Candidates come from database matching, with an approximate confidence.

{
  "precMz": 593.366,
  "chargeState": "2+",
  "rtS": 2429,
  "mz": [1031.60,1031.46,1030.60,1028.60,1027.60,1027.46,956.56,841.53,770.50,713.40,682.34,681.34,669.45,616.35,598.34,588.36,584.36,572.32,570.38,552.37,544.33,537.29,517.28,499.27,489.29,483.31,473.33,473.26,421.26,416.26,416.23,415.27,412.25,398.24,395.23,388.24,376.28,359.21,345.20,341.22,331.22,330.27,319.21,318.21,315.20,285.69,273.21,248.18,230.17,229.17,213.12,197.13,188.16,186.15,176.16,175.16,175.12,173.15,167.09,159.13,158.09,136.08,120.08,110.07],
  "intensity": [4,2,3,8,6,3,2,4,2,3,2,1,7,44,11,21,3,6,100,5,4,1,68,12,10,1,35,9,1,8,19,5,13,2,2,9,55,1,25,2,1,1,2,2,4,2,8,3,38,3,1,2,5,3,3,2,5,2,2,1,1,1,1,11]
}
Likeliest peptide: [+229.1629]-DATVPPK[+229.1629]
How sure: 99%
Alternative assignments: nothing close
Mods: a TMT 6/10/11-plex tag on the N-terminus and a TMT 6/10/11-plex tag on K7 | Chemical formula: C48[13C]8H94N10[15N]2O15 | Calculated monoisotopic mass: 1184.7171 Da | Intensity explained: 76% | Bonds covered: 6 of 6 | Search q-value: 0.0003 | Protein: E3 SUMO-protein ligase RanBP2 (Nup358, A0A0B4K7J2) | Position in protein: 1798-1804 | Protein's organism: Drosophila melanogaster
Assignments:
197.13  internal VP
230.17  cleaved tag
345.20  b_1
376.28  y_1
388.24  a_2
395.23  internal TVPP
416.23  b_2
473.33  y_2
489.29  a_3
499.27  b_3-18
517.28  b_3
552.37  y_3-18
570.38  y_3
584.36  precursor-18^2
588.36  a_4
598.34  b_4-18
616.35  b_4
669.45  y_4
713.40  b_5
770.50  y_5
841.53  y_6

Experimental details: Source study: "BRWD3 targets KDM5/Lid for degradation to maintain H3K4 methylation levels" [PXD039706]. The origin of the sample is Drosophila melanogaster. Sample conditions: material: embryos; time: 18-24 h after egg laying; extract: anti-HA immunoprecipitation; mixed conditions: BRWD3-HA IP and Oregon-R control IP, 3 replicates each. Peptides were generated by digestion with trypsin. Note that the data were acquired on Orbitrap Fusion with HCD fragmentation.